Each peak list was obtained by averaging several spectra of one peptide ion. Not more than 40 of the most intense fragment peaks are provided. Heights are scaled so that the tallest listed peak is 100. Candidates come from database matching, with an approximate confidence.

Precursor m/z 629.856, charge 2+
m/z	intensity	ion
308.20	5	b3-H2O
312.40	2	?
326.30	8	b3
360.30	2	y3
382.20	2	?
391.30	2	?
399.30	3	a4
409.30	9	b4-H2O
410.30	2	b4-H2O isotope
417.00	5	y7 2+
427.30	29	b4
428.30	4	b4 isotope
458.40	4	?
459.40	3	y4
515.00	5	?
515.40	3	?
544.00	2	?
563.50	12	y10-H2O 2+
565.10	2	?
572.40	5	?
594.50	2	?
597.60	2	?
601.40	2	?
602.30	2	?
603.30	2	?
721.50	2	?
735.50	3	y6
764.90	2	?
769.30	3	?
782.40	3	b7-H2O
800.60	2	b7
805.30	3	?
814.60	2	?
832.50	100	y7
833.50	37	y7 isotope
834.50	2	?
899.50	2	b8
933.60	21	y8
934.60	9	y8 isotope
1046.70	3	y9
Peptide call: DPLTPYLVNVK
Match probability: 99%
Modifications: none | Chemical formula: C59H95N13O17 | Monoisotopic mass: 1257.6969 Da | Bond coverage: 6 of 10 | Organism: Escherichia coli

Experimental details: In terms of species, the sample is from Escherichia coli. Fragmented by CID. Fragment m/z values are accurate only to about 0.5.